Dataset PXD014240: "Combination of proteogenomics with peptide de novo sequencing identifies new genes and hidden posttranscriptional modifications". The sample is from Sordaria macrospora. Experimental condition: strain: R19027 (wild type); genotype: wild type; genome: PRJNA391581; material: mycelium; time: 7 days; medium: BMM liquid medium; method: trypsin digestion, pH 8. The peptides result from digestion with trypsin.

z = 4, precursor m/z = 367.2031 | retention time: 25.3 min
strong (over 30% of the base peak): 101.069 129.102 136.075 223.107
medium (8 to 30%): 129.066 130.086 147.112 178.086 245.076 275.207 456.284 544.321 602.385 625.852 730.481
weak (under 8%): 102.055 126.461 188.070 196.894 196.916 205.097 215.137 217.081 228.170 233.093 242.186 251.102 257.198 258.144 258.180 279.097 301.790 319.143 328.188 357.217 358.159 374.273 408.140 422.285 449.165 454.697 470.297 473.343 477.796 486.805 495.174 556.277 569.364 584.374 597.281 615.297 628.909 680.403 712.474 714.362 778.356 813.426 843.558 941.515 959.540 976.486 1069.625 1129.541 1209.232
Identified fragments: 102.055 is E immonium, 129.066 is b2, 129.102 is y1-H2O, 130.086 is y1-NH3, 136.075 is Y immonium, 147.112 is y1, 257.198 is y2-H2O, 258.180 is y2-NH3, 275.207 is y2, 328.188 is int(EVV), 358.159 is int(DEI), 374.273 is y3, 408.140 is int(YDE), 422.285 is y7²⁺, 456.284 is int(KEVV), 470.297 is int(IKEV), 473.343 is y4, 477.796 is y8-H2O²⁺, 486.805 is y8²⁺, 495.174 is int(SYDE), 544.321 is y9²⁺, 584.374 is y5-H2O, 602.385 is y5, 625.852 is y10²⁺, 712.474 is y6-H2O, 730.481 is y6, 843.558 is y7, 1069.625 is y9-H2O
Candidates:
1) GASYDEIKEVVKK (confidence 99%)
Theoretical neutral mass: 1464.7824 Da
Cleavages seen: 11 of 12
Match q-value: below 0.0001
Taxon: Sordaria macrospora
Neutral mass: 1464.783 Da